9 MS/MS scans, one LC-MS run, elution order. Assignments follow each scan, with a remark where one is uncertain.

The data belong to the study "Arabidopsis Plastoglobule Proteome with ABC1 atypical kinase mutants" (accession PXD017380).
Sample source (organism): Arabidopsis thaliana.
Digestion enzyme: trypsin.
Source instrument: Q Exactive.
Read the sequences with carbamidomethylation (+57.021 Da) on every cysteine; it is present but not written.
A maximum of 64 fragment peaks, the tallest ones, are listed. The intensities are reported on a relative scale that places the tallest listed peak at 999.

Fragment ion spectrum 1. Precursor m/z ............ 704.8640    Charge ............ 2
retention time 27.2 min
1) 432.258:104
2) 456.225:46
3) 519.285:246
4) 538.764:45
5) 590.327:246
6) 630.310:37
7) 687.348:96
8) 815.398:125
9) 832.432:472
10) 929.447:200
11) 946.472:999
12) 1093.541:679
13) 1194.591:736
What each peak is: y4 432.258; y5 +S 519.285; y6 +A 590.327; y8 +QN 832.432; y9 +N 946.472; y10 +F 1093.541; y11 +T 1194.591; y8-NH3 815.398; y9-NH3 929.447; y10-NH3(2+) 538.764; b6-H2O 687.348
Matches:
1) LTTFNQNASSAVR - 99%
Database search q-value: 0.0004

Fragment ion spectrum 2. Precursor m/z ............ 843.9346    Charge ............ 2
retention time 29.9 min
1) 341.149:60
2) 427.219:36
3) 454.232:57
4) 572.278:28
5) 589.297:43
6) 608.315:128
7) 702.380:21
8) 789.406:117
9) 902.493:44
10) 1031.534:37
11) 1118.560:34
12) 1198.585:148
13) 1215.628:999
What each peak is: y5 589.297; y6 +I 702.380; y7 +S 789.406; y8 +L 902.493; y9 +E 1031.534; y10 +S 1118.560; y11 +P 1215.628; y11(2+) 608.315; y5-NH3 572.278; y11-NH3 1198.585; b5-H2O 454.232; int. PSEL 427.219
Matches:
1) IGATEPSELSIQENAK - 90%
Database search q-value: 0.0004

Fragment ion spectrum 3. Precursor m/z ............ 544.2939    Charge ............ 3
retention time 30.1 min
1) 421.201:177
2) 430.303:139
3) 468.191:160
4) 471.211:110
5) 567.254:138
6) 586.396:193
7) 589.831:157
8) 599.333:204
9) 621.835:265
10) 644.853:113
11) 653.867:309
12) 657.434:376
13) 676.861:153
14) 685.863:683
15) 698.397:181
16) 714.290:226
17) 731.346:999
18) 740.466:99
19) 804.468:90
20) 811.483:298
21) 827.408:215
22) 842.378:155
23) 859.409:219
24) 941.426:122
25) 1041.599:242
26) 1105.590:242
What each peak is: y4 430.303; y6 +GV 586.396; y7 +A 657.434; y8 +M[Oxidation] 804.468; y11 +SDV 1105.590; y12(2+) +H 621.835; y14(2+) +AG 685.863; b8 827.408; y8-CH4SO 740.466; y11-CH4SO 1041.599; y12-CH4SO(2+) 589.831; y14-CH4SO(2+) 653.867; y14-H2O(2+) 676.861
Matches:
1) FIAGHSDVM[Oxidation]AGVLAVK - 90%
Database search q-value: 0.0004

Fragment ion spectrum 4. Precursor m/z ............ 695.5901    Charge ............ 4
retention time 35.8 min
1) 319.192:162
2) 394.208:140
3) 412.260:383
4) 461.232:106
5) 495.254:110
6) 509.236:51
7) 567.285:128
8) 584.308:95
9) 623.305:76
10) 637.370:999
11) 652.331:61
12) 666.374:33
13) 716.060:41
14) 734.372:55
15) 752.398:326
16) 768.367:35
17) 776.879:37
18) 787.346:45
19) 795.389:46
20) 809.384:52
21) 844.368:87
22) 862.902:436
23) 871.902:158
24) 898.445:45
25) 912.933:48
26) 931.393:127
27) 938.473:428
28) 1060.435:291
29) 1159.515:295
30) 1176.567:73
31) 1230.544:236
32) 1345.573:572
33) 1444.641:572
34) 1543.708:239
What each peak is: y4 412.260; y6 +PQ 637.370; y6(2+) 319.192; y7 +D 752.398; y8 +W 938.473; b6 584.308; b18(2+) 871.902; y7-H2O 734.372; y8-NH3(2+) 461.232; b5-H2O 495.254; b6-NH3 567.285; b8-NH3 795.389; b13-H2O(2+) 623.305; b14-NH3(2+) 652.331; b16-H2O(2+) 776.879; b18-H2O(2+) 862.902; b19-NH3(2+) 912.933; int. PQPA 394.208
Matches:
1) QAVVDAVESGHIGGYSGDVWDPQPAPK - 60%
2) something unlisted - 40%

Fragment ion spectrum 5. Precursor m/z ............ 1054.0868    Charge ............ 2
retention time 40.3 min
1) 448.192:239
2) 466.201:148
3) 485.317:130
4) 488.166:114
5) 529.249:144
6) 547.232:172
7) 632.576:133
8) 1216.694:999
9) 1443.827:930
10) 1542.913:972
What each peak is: y4 485.317; y10 1216.694; y12 +NI 1443.827; y13 +V 1542.913; b4 466.201; b4-H2O 448.192
Matches:
1) NTYSVVNIFDVTLRPQLK - 90%
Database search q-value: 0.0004

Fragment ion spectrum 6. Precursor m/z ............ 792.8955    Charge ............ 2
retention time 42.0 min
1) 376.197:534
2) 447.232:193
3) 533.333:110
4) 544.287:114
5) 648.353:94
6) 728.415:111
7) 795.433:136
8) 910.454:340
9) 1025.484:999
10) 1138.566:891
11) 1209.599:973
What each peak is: y5 533.333; y6 +D 648.353; y7 +F 795.433; y8 +D 910.454; y9 +D 1025.484; y10 +I 1138.566; y11 +A 1209.599; b4 447.232
Matches:
1) DFLAIDDFDTATIK - 99%
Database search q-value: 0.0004

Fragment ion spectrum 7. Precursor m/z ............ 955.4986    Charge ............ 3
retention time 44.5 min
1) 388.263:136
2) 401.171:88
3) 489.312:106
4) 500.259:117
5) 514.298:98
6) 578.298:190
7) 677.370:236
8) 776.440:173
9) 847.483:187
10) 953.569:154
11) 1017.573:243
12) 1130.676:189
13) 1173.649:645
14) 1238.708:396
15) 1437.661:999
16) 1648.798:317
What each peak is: y5 578.298; y6 +V 677.370; y7 +V 776.440; y8 +A 847.483; y10 +GL 1017.573; y11 +L 1130.676; b14 1437.661
Matches:
1) VSPAIDHLDATDSDPLSLGLAVVGM[Oxidation]LNK - 90%
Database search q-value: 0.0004

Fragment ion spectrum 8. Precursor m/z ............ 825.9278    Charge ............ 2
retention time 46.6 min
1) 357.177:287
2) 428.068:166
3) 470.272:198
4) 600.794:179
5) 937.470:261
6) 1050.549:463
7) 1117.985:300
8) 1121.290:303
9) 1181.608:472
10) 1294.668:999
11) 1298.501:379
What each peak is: y7 937.470; y8 +I 1050.549; y9 +M 1181.608; y10 +L 1294.668; b4 357.177
Matches:
1) DAAVLMIEYIDEIR - 90%
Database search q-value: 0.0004

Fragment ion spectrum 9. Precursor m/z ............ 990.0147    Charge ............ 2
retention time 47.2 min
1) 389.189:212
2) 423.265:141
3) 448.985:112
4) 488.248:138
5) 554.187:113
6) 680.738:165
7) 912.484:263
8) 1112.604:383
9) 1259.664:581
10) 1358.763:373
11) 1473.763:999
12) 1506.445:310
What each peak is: y3 +YLK 423.265; y7 912.484; y9 +TV 1112.604; y10 +F 1259.664; y12 +DV 1473.763; b4-H2O 389.189; b5-H2O 488.248
Matches:
1) TFTGVDVFTVFQDVYLK - 90%
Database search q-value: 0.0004